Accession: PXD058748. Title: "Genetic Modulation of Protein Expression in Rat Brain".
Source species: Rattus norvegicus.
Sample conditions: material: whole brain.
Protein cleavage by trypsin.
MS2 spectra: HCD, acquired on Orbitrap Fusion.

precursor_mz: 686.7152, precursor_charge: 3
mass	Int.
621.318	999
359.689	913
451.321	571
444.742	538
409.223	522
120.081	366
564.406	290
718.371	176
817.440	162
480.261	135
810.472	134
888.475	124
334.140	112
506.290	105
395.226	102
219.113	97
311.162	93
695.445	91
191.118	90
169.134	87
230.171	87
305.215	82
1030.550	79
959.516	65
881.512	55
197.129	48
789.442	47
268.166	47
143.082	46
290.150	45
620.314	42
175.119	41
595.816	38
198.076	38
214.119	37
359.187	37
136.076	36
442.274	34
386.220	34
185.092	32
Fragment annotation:
451.321 → y1
564.406 → y2
695.445 → y3
810.472 → y4
881.512 → y5
506.290 → b2
621.318 → b3
718.371 → b4
817.440 → b5
888.475 → b6
959.516 → b7
1030.550 → b8
789.442 → a5
143.082 → internal-AA
169.134 → internal-PV-CO
191.118 → internal-AF-CO
197.129 → internal-PV
214.119 → internal-AAA
219.113 → internal-AF
268.166 → internal-PVA
290.150 → internal-AAF
334.140 → internal-FAD
120.081 → immonium F
305.215 → intact tag
What it could be:
1. [TMTpro]-SNDPVAAAFADMLK[TMTpro]: 99%
Theoretical neutral mass: 2057.1113 Da | Precursor error: +6.1 ppm | Bonds covered: 12 of 13 | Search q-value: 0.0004 | From protein: Tropomodulin 3 (Tmod3, F7F0R0)